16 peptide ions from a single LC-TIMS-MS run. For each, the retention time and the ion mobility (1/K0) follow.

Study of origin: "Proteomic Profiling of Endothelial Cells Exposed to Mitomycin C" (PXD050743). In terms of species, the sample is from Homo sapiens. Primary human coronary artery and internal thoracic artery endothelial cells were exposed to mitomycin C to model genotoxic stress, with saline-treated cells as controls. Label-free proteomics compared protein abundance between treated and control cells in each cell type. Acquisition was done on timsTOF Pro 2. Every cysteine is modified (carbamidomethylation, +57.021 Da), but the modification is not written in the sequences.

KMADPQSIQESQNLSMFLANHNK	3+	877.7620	37.0	1.091
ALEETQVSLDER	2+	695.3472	20.8	0.987
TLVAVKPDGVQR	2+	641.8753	16.2	0.977
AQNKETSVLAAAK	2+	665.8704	11.4	1.005
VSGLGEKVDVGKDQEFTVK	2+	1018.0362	24.3	1.248
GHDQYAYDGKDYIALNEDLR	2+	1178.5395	30.9	1.270
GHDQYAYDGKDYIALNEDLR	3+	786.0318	30.8	0.937
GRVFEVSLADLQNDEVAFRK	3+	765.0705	46.5	1.020
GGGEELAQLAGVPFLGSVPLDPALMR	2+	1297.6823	62.8	1.359
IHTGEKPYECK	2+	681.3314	6.6	0.973
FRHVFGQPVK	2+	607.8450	12.4	0.943
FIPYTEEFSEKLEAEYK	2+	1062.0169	46.7	1.280
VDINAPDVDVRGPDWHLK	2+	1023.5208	37.5	1.198
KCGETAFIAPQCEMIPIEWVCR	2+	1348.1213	56.2	1.357
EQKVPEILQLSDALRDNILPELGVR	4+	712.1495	61.2	0.927
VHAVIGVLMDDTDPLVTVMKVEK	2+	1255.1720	57.3	1.436